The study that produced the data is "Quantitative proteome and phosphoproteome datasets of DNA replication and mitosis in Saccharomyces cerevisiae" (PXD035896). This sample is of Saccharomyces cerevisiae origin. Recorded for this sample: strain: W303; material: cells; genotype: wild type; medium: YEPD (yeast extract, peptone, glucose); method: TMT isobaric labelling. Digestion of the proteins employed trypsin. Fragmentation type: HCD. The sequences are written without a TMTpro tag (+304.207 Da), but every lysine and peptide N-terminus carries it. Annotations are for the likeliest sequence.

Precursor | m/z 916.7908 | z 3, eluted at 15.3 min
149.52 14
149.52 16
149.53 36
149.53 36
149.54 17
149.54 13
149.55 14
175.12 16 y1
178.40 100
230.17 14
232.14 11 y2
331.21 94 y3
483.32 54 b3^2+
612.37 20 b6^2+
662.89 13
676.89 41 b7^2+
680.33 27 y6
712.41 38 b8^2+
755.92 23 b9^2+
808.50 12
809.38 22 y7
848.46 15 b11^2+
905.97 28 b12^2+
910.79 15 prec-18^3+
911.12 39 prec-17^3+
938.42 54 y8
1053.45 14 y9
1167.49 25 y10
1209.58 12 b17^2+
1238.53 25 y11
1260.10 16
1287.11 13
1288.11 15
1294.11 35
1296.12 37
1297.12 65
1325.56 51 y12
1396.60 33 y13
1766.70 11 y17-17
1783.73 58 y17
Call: KLDGSNEASANDEESFDVGR [99%]
PTMs: only the fixed ones
Elemental formula: C102[13C]14H184N28[15N]4O44
Calculated monoisotopic mass: 2747.3495 Da
Cleavages seen: 13 of 19
Protein's organism: Saccharomyces cerevisiae
Order taken from the database: K1-D3, G4-N6, S15-D17